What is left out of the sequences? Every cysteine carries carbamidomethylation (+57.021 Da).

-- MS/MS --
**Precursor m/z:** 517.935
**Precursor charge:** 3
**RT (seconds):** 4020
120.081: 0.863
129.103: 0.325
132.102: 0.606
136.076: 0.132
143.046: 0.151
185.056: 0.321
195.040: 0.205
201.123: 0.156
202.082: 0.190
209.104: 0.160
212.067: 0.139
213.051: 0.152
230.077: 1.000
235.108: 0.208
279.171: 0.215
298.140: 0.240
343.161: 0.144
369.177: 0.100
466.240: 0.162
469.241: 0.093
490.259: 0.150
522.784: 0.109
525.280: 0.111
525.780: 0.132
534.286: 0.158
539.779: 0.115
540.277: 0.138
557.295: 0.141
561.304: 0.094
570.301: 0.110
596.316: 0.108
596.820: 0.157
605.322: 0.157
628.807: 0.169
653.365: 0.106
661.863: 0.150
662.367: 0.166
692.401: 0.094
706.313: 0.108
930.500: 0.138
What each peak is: y1 +L = 132.102, y2 +F = 279.171, y6 = 692.401, y8 +TH = 930.500, y9^2 +H = 534.286, y11^2 +AA = 605.322, y12^2 +L = 661.863, b2 +DN = 230.077, b3 +L = 343.161, y9-H2O^2 = 525.280, y11-H2O^2 = 596.316, b2-H2O = 212.067, b2-NH3 = 213.051, b7-NH3 = 706.313, b12-NH3^2 = 628.807, a2 = 202.082, AH internal = 209.104, imm F = 120.081, y9-H2O^2 13C = 525.780, y11-H2O^2 13C = 596.820, y12^2 13C = 662.367
Top hit: DNLAAHTHKGIDFL - near certain
Monoisotopic mass: 1550.7841 Da; Backbone bonds with an ion: 7 of 13; Organism: Trichoplusia ni; Order not fixed by the main ion series: D1-N2, T7-H8, K9-D12

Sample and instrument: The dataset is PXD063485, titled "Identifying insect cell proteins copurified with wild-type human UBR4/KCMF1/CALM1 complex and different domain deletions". Sampled organism(s): Trichoplusia ni. Experimental condition: strain: High Five cells; material: purified recombinant human UBR4/KCMF1/CALM1 complex with copurified insect proteins; extract: HisTrap affinity and size-exclusion purification. Digestion of the proteins employed Asp-N. Fragmentation by HCD; spectra measured on Orbitrap Exploris 480.